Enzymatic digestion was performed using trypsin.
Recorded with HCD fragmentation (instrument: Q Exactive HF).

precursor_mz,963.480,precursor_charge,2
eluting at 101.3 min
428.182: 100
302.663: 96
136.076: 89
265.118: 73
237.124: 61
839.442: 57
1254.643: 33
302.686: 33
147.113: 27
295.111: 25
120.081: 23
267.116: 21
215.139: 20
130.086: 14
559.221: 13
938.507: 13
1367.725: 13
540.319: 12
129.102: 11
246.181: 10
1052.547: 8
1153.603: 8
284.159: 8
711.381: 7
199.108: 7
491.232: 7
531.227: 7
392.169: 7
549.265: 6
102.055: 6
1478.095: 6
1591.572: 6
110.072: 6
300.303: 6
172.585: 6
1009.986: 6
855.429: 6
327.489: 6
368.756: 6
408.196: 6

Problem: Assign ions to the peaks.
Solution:
* 147.113 = y1 +K
* 246.181 = y2 +V
* 540.319 = y4 +FF
* 711.381 = y6 +GN
* 839.442 = y8 +GA
* 938.507 = y9 +V
* 1052.547 = y10 +N
* 1153.603 = y11 +T
* 1254.643 = y12 +T
* 1367.725 = y13 +I
* 265.118 = b2 +TY
* 428.182 = b3 +Y
* 559.221 = b4 +M
* 129.102 = y1-H2O
* 130.086 = y1-NH3
* 237.124 = a2
* 531.227 = a4
* 215.139 = int. IT
* 267.116 = int. YM-CO
* 295.111 = int. YM
* 408.196 = int. YMI
* 120.081 = imm(F)
* 136.076 = imm(Y)

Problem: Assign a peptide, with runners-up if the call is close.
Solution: TYYMITTNVGAGNFFVK (99%)

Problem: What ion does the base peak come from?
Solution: Peak m/z 428.182 -> b3: the first 3 residues (TYY), charge 1+.

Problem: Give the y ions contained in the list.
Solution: y1, y2, y4, y6, y8, y9, y10, y11, y12 and y13.